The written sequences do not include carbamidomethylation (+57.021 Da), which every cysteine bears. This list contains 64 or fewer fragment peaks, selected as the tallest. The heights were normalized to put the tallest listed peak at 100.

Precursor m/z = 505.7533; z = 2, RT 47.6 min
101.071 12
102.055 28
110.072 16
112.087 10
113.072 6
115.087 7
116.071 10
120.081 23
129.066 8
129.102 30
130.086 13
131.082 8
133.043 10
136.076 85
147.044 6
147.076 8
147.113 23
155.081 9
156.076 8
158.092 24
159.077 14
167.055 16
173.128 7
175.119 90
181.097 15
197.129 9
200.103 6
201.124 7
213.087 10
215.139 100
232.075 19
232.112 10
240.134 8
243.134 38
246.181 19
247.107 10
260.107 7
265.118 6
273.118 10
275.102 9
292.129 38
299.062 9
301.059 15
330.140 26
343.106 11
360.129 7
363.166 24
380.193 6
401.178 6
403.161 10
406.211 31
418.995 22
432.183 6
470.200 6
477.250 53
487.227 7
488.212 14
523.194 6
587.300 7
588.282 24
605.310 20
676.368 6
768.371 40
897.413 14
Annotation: Imm-Q 101.071, Imm-E 102.055, y_1-H2O 129.102, y_1-NH3 130.086, Imm-C(cam) 133.043, Imm-Y 136.076, y_1 147.113, a_2 215.139, b_2 243.134, y_2 246.181, internal-YQA 363.166, y_3 406.211, y_4 477.250, internal-YQAC 523.194, y_5-NH3 588.282, y_5 605.310, y_6 768.371, y_7 897.413
Possible peptides:
* LEYQACVK [confident, 99%]
PTMs: only the fixed ones | Error: +1.8 ppm | Matched intensity: 49% | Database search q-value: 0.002 | Measured neutral mass: 1009.492 Da | Order not shown by the fragments: none

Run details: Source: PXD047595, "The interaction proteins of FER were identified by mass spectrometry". Organism: Arabidopsis thaliana. Proteolytic enzyme: trypsin. Precursors were fragmented using HCD; instrument: Q Exactive Plus.